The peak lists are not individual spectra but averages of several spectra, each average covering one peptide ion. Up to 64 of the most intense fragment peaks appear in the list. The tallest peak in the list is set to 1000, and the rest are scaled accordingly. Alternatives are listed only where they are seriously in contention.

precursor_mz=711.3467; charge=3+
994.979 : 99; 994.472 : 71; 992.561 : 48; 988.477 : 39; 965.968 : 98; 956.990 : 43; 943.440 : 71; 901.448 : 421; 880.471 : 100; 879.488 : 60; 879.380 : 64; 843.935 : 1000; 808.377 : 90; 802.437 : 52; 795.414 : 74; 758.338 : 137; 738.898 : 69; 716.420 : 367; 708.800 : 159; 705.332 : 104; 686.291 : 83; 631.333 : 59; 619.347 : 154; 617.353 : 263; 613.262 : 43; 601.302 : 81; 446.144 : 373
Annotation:
ion	m/z
b5	446.144
y5	617.353
y11 2+	631.333
p-H2O 3+	705.332
b14 2+	708.800
y6	716.420
b15 2+	758.338
y14 2+	795.414
y15 2+	843.935
y7	879.488
y16 2+	901.448
y17 2+	965.968
y8	992.561
y18 2+	994.472
y18 2+ iso1	994.979
Top candidate: SGGEDPDGRPGDLYVTLEVR
Estimated confidence: firm, 99%
Mods: none
Molecular formula: C90H142N26O34
Calculated monoisotopic mass: 2131.0182 Da
Matched intensity: 79%
Bonds covered: 10 of 19

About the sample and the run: organism=Zea mays. Tandem mass spectra were obtained by CID.